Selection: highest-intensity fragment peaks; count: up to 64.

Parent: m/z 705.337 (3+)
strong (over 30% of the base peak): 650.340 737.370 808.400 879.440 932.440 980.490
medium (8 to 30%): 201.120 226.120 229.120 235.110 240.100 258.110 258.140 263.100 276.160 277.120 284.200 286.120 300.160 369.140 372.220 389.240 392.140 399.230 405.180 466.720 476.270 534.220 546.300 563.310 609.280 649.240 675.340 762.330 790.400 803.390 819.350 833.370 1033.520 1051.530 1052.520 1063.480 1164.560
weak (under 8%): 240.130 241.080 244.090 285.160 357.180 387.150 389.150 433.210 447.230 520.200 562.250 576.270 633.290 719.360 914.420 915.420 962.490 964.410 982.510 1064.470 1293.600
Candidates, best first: no peptide assigned
Precursor neutral mass: 2112.989 Da

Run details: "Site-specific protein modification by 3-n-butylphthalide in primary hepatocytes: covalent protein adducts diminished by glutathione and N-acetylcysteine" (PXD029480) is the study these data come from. Organism of origin: Rattus norvegicus. Peptides were produced with trypsin as the protease. Spectra were acquired on Q Exactive HF-X.